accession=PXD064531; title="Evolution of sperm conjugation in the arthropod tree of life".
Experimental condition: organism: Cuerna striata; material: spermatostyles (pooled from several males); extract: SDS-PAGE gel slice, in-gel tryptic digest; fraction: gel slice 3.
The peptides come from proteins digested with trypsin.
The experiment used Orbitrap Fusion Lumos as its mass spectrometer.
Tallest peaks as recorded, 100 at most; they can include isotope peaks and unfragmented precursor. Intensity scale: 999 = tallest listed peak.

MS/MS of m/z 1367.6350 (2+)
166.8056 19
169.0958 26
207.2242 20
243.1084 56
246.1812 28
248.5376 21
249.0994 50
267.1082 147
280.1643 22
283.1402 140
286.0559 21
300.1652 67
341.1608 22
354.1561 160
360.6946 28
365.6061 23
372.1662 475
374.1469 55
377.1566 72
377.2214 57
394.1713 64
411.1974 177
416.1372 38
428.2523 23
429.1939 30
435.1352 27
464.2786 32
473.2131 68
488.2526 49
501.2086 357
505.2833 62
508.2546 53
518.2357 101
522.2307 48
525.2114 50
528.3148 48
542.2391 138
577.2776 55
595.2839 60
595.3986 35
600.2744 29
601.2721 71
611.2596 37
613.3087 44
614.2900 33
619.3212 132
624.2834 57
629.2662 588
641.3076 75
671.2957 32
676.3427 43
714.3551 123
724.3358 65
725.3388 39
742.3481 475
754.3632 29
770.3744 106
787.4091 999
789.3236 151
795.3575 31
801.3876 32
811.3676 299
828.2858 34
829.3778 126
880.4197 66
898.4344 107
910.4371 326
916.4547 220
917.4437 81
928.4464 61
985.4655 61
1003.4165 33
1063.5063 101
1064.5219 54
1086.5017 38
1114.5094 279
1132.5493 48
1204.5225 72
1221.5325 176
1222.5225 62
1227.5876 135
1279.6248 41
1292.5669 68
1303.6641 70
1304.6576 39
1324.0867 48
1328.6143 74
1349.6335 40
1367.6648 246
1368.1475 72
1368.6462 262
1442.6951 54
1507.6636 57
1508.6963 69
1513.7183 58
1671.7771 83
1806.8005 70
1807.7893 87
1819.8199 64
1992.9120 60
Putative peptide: AYHEQLSVGEITNAC(+57.02)FE(-18.01)P(+15.99)ANQMVK
Posterior probability: 90%
Modified residues: carbamidomethylation on C15, dehydration on E17 and oxidation on P18
Chemical formula: C118H180N32O39S2
Share of listed intensity explained: 50%
Cleavages seen: 15 of 23
Protein: Tubulin alpha chain (g.28695, A0A1B6G7P2)
Residues: 281-304
Order not fixed by the main ion series: A1-H3, T12-N13, C15-A19, V23-K24
Ion assignments: 246.1812 y2, 377.2214 y3, 505.2833 y4, 619.3212 y5, 1221.5325 y10, 1292.5669 y11, 1507.6636 y13, 1806.8005 y16, 1992.9120 y18, 372.1662 b3, 501.2086 b4, 629.2662 b5, 742.3481 b6, 829.3778 b7, 928.4464 b8, 985.4655 b9, 1114.5094 b10, 1227.5876 b11, 1442.6951 b13, 1513.7183 b14, 488.2526 y4-NH3, 1204.5225 y10-NH3, 354.1561 b3-H2O, 611.2596 b5-H2O, 724.3358 b6-H2O, 811.3676 b7-H2O, 910.4371 b8-H2O, 473.2131 a4, 601.2721 a5, 714.3551 a6, 801.3876 a7, 243.1084 internal NQ, 249.0994 internal HE-H2O, 267.1082 internal HE, 374.1469 internal NQM, 725.3388 b6-H2O M+1, 1807.7893 y16 M+1